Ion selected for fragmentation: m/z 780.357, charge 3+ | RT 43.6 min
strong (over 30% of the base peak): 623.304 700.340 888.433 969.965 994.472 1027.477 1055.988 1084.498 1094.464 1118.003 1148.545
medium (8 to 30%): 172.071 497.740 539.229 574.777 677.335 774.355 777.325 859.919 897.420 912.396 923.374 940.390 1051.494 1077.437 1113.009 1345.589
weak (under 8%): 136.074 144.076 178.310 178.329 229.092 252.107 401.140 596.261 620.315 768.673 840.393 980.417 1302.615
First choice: NGGGDYGRYPGPPGPGYGPYGQR (prob. 0.99)
Chemical formula: C104H143N31O32 | Calculated monoisotopic mass: 2338.0515 Da | Explained intensity: 91% | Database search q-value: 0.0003 | Residues whose order the peaks leave open: P19-R23
Peak identities: 136.07 -> imm. Y, 144.08 -> a2, 172.07 -> b2, 229.09 -> b3, 401.14 -> b5, 497.74 -> y9++, 574.78 -> y11++, 596.26 -> b12++, 620.32 -> y5, 623.30 -> y12++, 677.34 -> y6, 700.34 -> y14++, 774.36 -> parent-H2O+++, 777.33 -> b8, 840.39 -> y7, 859.92 -> y16++, 888.43 -> y17++, 897.42 -> y8, 912.40 -> a9, 940.39 -> b9, 969.97 -> y18++, 994.47 -> y9, 1027.48 -> y19++, 1051.49 -> y10, 1055.99 -> y20++, 1077.44 -> b11-NH3, 1084.50 -> y21++, 1094.46 -> b11, 1113.01 -> y22++, 1148.55 -> y11, 1302.62 -> y13, 1345.59 -> b14

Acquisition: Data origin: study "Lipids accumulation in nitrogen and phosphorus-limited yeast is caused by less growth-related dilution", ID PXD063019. The study's record names Yarrowia lipolytica and Rhodotorula toruloides. Conditions of this sample: strain: IFO0880; material: cells; method: label-free data-dependent acquisition, Orbitrap Fusion Lumos. The proteins were cleaved with trypsin. For these spectra the fragmentation method was HCD.